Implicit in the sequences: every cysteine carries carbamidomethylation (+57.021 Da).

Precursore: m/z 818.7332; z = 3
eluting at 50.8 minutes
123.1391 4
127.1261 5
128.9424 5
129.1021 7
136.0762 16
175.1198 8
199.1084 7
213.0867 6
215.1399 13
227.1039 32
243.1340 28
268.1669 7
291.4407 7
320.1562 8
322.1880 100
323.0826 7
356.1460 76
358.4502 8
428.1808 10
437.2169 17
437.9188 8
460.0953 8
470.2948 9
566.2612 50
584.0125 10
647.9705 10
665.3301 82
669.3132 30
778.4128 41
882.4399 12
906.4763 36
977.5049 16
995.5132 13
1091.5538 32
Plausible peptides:
1. ELAPEEPSQDGPLNAQLVEDFR 99%
Modifications: none | Monoisotopic mass: 2453.1710 Da | Precursor mass error: +2.7 ppm | Share of listed intensity explained: 80% | Bond coverage: 11 of 21 | Protein: Fatty acid desaturase 3 (FADS3, Q9Y5Q0) | Species: Homo sapiens | Neutral mass: 2453.178 Da | Residues whose order the peaks leave open: E1-L2, A3-E6, P7-L13
Marked peaks: 175.12 is y1, 199.11 is int PE-CO, 215.14 is a2, 227.10 is int PE, 243.13 is b2, 268.17 is int GPL, 322.19 is y2, 356.15 is int PEE, 428.18 is int PSQD, 437.22 is y3, 566.26 is y4, 665.33 is y5, 669.31 is b6, 778.41 is y6, 906.48 is y7, 977.50 is y8, 1091.55 is y9

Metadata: In terms of species, the sample is from Homo sapiens. The technique used to fragment the peptides was HCD.